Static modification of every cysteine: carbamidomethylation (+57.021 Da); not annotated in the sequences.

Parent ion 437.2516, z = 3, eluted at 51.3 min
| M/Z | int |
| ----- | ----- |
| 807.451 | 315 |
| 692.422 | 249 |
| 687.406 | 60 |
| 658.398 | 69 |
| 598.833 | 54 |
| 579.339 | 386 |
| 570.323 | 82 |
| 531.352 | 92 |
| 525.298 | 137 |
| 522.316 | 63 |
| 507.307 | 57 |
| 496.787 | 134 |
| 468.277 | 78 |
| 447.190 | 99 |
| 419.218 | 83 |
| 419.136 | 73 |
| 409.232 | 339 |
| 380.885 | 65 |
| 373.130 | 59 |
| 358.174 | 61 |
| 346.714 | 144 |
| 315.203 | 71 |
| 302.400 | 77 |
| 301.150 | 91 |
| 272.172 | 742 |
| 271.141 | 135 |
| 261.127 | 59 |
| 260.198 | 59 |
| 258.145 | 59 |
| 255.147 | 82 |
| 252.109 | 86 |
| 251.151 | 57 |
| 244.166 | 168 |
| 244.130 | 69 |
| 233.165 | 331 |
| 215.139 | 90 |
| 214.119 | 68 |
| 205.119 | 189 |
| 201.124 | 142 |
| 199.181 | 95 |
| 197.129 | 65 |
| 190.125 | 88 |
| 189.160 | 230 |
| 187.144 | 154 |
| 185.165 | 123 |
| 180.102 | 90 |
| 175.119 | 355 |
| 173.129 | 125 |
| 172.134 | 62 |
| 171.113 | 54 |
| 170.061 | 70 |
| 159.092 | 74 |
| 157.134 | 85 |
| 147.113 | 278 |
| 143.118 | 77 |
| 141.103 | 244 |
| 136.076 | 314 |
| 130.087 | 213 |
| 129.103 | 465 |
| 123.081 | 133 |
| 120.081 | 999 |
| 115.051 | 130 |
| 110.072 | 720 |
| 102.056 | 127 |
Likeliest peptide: LFK[GG]DLGLHPR
Estimated probability: 0.99
PTMs: a diglycine remnant of ubiquitin on K3; Elemental formula: C60H96N18O15; Calculated mass: 1308.7303 Da; Mass error: +2.1 ppm; Share of listed intensity explained: 51%; Protein match: Disco-interacting protein 2 homolog C (DIP2C, Q9Y2E4); Neutral mass: 1308.733 Da; Order taken from the database: none
What each peak is:
m/z 110.072: immonium H
m/z 120.081: immonium F
m/z 143.118: int(LG-CO)
m/z 171.113: int(LG)
m/z 175.119: y1
m/z 205.119: y3^2
m/z 233.165: a2
m/z 251.151: int(LH)
m/z 255.147: y2-NH3
m/z 272.172: y2
m/z 301.150: b4-NH3^2
m/z 346.714: y6^2
m/z 358.174: int(K[GG]D)
m/z 409.232: y3
m/z 522.316: y4
m/z 525.298: y8^2
m/z 579.339: y5
m/z 598.833: y9^2
m/z 692.422: y6
m/z 807.451: y7

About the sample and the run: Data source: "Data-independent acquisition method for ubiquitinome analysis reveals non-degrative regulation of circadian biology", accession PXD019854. Organism(s): Homo sapiens. Recorded for this sample: strain: U2OS; material: cells; treatment: MG132 (proteasome inhibitor); dose: 10 µM; time: 4 h; medium: DMEM with 10% fetal bovine serum; extract: diGly (K-ε-GG) antibody enrichment; fraction: pool P2. The enzyme used for digestion was trypsin. Fragmentation was carried out by HCD, with Q Exactive as the instrument.